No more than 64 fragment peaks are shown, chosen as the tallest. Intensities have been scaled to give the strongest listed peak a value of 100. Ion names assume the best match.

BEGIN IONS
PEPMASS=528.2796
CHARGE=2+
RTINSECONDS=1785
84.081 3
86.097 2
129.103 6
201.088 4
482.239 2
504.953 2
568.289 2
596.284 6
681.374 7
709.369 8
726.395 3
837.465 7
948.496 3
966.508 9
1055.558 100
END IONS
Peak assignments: b(4)+ (482.239); b(5)+ +N (596.284); b(6)+ +I (709.369); b(7)+ +K (837.465); b(8)+ +E (966.508); y(2)-H2O+ (201.088); b(8)-H2O+ (948.496); a(5)+ (568.289); a(6)+ (681.374); prec+ (1055.558); K-NH3 immonium (84.081); L/I immonium (86.097)
Peptide: [-17.0265]-QVDRNIKEA
Confidence in the match: 0.99
PTMs: cyclisation to pyroglutamate on the N-terminus | Calculated monoisotopic mass: 1054.5407 Da | Precursor error: +3.7 ppm | Explained intensity: 93% | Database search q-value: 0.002 | From protein: Non-POU domain-containing octamer-binding protein (NONO, Q15233) | Taxon: Homo sapiens

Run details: The sample under study is from Homo sapiens. Sample conditions: run type: fraction series; strain: SK-N-MC expressing HLA-A*02:01; material: cells; health: Ewing sarcoma; treatment: untreated; extract: HLA class I peptides (bb7.2 immunoprecipitation); fraction: 8. Enzyme: none (no digestion step). Spectra from Orbitrap Fusion.